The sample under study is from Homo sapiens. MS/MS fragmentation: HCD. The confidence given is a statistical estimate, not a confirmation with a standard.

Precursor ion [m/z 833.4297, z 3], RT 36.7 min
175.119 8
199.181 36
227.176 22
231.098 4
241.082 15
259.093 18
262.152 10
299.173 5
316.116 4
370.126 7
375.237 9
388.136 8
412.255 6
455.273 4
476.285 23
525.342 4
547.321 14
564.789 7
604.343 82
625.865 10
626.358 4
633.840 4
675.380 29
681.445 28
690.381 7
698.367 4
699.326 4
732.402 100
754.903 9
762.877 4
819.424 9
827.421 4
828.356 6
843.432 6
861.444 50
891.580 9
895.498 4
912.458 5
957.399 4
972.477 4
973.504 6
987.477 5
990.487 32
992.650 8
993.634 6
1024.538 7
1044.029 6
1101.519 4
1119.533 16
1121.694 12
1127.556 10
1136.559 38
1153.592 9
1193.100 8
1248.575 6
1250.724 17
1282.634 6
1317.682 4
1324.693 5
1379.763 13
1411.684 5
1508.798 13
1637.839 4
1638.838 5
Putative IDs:
#1 ILGQLRPLTEEEEEEGAGATLSR, 99%
Modifications: none
Precursor error: +0.5 ppm
Share of listed intensity explained: 88%
Bonds covered: 18 of 22
Source protein: Baculoviral IAP repeat-containing protein 7 (BIRC7, Q96CA5)
Organism: Homo sapiens
Order not fixed by the main ion series: G3-Q4, P7-L8, T9-E11
Annotation: 732.402 -> y8, 604.343 -> y6, 861.444 -> y9, 1136.559 -> y21 2+, 199.181 -> a2, 990.487 -> y10, 675.380 -> y7, 681.445 -> b6, 476.285 -> y4, 227.176 -> b2, 259.093 -> internal EE, 1250.724 -> b11, 1119.533 -> y11, 241.082 -> internal EE-H2O, 547.321 -> y5, 1379.763 -> b12, 1508.798 -> b13, 1127.556 -> y21-H2O 2+, 262.152 -> y2, 625.865 -> b11 2+, 1153.592 -> b22-H2O 2+, 819.424 -> b14 2+, 754.903 -> b13 2+, 891.580 -> b8, 375.237 -> y3, 388.136 -> internal EEE, 1193.100 -> y22 2+, 175.119 -> y1, 690.381 -> b12 2+, 370.126 -> internal EEE-H2O, 412.255 -> b4, 843.432 -> y9-H2O, 1248.575 -> y12, 299.173 -> internal LGQ, 987.477 -> y18 2+, 1638.838 -> b14 isotope, 912.458 -> b16 2+, 316.116 -> internal EEG, 972.477 -> y10-H2O, 1101.519 -> y11-H2O, 455.273 -> internal GQLR, 827.421 -> parent-H2O 3+, 231.098 -> internal TE, 699.326 -> internal PLTEEE, 525.342 -> b5, 1637.839 -> b14